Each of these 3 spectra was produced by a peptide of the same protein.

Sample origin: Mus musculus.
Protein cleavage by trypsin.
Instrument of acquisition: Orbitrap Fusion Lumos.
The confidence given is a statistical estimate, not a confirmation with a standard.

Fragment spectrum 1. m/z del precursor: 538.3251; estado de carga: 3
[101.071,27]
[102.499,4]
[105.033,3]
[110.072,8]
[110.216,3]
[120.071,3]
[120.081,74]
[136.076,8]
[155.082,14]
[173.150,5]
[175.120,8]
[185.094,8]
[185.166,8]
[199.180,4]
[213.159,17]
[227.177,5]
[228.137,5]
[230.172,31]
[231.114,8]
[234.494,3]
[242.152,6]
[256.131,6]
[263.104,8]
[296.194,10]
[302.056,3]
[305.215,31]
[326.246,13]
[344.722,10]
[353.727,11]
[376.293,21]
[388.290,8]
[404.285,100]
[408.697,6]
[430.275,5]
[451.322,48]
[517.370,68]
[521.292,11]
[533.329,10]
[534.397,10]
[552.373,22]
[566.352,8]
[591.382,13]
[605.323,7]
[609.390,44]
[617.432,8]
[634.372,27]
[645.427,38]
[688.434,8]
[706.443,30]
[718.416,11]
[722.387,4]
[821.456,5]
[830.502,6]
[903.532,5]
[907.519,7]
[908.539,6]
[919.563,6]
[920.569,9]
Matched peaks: 451.322 [y1]; 552.373 [y2]; 609.390 [y3]; 706.443 [y4]; 353.727 [y4(2+)]; 821.456 [y5]; 404.285 [b1]; 517.370 [b2]; 645.427 [b3]; 907.519 [b5]; 591.382 [y3-H2O]; 296.194 [y3-H2O(2+)]; 688.434 [y4-H2O]; 344.722 [y4-H2O(2+)]; 376.293 [a1]; 617.432 [a3]; 155.082 [int PG]; 242.152 [int LQ]; 256.131 [int PGT]; 263.104 [int FD]; 101.071 [imm(Q)]; 120.081 [imm(F)]; 305.215 [whole tag]
Potential peptides:
#1 (tmtpro)-VLQFDPGTK(tmtpro) (very high, 99%)

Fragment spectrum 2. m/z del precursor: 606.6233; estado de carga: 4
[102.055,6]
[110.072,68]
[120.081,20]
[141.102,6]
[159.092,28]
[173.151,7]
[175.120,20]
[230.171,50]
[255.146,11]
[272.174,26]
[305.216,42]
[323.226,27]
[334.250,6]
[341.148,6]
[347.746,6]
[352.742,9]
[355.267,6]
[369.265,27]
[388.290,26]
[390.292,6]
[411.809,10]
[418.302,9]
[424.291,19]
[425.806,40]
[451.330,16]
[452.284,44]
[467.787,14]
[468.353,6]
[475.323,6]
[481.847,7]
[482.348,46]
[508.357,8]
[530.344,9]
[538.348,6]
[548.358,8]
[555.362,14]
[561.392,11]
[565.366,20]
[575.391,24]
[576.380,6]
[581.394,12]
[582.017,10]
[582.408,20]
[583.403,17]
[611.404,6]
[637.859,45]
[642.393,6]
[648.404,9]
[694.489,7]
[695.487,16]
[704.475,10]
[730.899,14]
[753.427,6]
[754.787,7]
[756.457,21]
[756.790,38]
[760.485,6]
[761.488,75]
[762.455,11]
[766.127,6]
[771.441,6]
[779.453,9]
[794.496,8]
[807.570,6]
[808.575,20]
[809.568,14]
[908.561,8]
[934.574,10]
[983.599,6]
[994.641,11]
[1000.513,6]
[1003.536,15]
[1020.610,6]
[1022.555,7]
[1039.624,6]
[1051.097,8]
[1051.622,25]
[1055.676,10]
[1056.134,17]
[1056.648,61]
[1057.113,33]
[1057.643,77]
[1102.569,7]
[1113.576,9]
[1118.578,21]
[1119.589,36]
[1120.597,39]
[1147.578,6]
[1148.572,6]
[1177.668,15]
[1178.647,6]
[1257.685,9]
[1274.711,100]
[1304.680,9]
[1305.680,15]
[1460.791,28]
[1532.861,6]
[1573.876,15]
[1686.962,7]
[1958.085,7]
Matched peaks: 175.120 [y1]; 272.174 [y2]; 704.475 [y3]; 352.742 [y3(2+)]; 934.574 [y5]; 467.787 [y5(2+)]; 1177.668 [y8]; 1274.711 [y9]; 637.859 [y9(2+)]; 1460.791 [y10]; 730.899 [y10(2+)]; 1573.876 [y11]; 1686.962 [y12]; 369.265 [b1(2+)]; 425.806 [b2(2+)]; 482.348 [b3(2+)]; 575.391 [b4(2+)]; 255.146 [y2-NH3]; 1257.685 [y9-NH3]; 341.148 [int PGGE]; 102.055 [imm(E)]; 159.092 [imm(W)]; 305.216 [whole tag]
Potential peptides:
#1 (tmtpro)-K(tmtpro)IIWPGGETEK(tmtpro)PR (very high, 99%)

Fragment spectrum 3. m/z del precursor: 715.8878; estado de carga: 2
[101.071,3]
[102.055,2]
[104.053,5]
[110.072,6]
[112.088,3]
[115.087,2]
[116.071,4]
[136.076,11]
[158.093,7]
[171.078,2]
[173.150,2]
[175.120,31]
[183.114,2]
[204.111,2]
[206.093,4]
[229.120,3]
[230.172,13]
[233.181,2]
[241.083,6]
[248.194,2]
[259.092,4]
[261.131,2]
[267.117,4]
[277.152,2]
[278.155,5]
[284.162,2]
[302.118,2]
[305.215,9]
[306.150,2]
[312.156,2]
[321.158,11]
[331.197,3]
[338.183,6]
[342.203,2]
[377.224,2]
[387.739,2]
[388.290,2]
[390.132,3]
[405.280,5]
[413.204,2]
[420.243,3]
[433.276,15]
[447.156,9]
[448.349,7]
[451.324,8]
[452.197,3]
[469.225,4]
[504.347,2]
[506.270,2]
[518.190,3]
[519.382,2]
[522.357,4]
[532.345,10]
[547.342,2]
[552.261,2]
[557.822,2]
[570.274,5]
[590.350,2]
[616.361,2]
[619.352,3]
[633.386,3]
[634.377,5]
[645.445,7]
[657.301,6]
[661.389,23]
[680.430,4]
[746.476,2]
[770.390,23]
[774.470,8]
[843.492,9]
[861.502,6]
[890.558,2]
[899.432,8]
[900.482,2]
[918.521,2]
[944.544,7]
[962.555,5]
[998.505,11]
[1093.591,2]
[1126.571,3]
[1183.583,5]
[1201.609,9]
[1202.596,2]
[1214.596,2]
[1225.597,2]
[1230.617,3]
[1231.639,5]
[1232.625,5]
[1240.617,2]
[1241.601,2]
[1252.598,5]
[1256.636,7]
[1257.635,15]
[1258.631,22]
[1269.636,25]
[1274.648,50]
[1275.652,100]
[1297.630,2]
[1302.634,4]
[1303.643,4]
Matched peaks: 175.120 [y1]; 338.183 [y2]; 469.225 [y3]; 570.274 [y4]; 657.301 [y5]; 770.390 [y6]; 899.432 [y7]; 998.505 [y8]; 433.276 [b1]; 532.345 [b2]; 661.389 [b3]; 774.470 [b4]; 861.502 [b5]; 962.555 [b6]; 1093.591 [b7]; 158.093 [y1-NH3]; 321.158 [y2-NH3]; 452.197 [y3-NH3]; 552.261 [y4-H2O]; 843.492 [b5-H2O]; 944.544 [b6-H2O]; 405.280 [a1]; 504.347 [a2]; 633.386 [a3]; 746.476 [a4]; 342.203 [int VEL]; 101.071 [imm(Q)]; 102.055 [imm(E)]; 104.053 [imm(M)]; 112.088 [imm(R-NH3)]; 136.076 [imm(Y)]; 305.215 [whole tag]
Potential peptides:
#1 (tmtpro)-QVELSTMYR (very high, 99%)

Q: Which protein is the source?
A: Glutamate receptor ionotropic, NMDA 1 (Grin1, P35438).

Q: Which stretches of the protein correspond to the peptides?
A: VLQFDPGTK (194-202), KIIWPGGETEKPR (378-390), QVELSTMYR (696-704).

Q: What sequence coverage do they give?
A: 3%, that is 31 of 938 residues.